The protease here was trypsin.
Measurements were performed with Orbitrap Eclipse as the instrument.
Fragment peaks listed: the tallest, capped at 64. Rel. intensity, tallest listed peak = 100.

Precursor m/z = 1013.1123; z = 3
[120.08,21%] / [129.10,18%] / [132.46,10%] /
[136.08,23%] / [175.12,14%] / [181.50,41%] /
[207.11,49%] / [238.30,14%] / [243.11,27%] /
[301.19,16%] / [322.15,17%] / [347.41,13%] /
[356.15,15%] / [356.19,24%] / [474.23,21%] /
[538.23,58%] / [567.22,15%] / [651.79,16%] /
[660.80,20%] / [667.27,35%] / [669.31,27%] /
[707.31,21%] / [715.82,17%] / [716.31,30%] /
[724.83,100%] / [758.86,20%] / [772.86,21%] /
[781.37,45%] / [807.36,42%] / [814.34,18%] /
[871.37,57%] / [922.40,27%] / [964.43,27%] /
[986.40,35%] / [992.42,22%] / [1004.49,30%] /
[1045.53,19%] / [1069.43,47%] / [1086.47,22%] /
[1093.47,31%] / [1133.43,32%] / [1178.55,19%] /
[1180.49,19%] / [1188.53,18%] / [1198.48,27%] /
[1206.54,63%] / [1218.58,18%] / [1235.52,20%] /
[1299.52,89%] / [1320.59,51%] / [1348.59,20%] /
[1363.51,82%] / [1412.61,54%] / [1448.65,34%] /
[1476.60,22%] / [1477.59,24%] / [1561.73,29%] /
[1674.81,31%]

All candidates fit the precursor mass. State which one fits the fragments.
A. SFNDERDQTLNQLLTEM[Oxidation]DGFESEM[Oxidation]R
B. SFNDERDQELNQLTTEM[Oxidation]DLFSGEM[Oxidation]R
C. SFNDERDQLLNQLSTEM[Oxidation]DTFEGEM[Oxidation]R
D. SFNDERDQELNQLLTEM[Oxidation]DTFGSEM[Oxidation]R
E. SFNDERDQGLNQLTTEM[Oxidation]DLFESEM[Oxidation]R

Choose A, SFNDERDQTLNQLLTEM[Oxidation]DGFESEM[Oxidation]R. Matched b and y ions stand at 21 for A, 4 for B, 4 for C, 5 for D and 6 for E.

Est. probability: 99%
Peak identities: 120.08 immonium F, 175.12 y1, 207.11 a2, 243.11 internal NQ, 322.15 y2, 356.19 internal LNQ, 474.23 y4-CH4SO, 538.23 y4, 567.22 y9++, 651.79 b11-H2O++, 660.80 b11++, 667.27 y5, 715.82 b12-H2O++, 716.31 b12-NH3++, 724.83 b12++, 772.86 b13-NH3++, 781.37 b13++, 807.36 y7-CH4SO, 814.34 y6, 871.37 y7, 964.43 y16-NH3++, 986.40 y8, 992.42 b8, 1069.43 y9-CH4SO, 1093.47 b9, 1133.43 y9, 1178.55 a10, 1188.53 b10-H2O, 1206.54 b10, 1299.52 y11-CH4SO, 1320.59 b11, 1363.51 y11, 1412.61 y12-CH4SO, 1448.65 b12, 1476.60 y12, 1561.73 b13, 1674.81 b14